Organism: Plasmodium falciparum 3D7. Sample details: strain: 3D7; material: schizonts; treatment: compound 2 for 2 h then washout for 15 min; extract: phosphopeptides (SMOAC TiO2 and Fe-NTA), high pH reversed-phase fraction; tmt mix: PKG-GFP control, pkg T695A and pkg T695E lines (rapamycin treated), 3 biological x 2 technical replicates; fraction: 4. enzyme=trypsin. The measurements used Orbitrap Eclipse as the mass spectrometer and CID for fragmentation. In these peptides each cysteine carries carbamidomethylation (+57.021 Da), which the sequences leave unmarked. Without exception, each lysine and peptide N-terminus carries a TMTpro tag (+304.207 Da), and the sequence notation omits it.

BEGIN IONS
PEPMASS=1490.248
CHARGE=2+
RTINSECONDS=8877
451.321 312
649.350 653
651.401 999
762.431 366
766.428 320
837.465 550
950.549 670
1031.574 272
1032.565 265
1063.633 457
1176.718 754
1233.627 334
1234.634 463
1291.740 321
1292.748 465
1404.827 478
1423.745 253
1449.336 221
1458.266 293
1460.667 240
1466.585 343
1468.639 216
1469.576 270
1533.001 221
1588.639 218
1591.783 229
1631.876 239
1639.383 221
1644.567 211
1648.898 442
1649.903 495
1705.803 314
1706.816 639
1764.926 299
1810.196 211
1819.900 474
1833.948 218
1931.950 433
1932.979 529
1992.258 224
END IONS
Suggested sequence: TQDISS[+79.9663]ISDEDIDIILADAEK
Conf.: 0.45
Alternatives: TQDIS[+79.9663]SISDEDIDIILADAEK, 0.35; TQDISSIS[+79.9663]DEDIDIILADAEK, 0.20
Species: Plasmodium falciparum; Neutral mass: 2978.481 Da
Fragment matches (best match): y1 at 451.32; b3 at 649.35; y3 at 651.40; b4 at 762.43; y4 at 766.43; y5 at 837.47; y6 at 950.55; b7-H3PO4 at 1031.57; y7 at 1063.63; y8 at 1176.72; b9-H3PO4 at 1233.63; b9-H3PO4 isotope at 1234.63; y9 at 1291.74; y9 isotope at 1292.75; y10 at 1404.83; y12-NH3 at 1631.88; y12 at 1648.90; y12 isotope at 1649.90; b13-H3PO4 at 1705.80; b13-H3PO4 isotope at 1706.82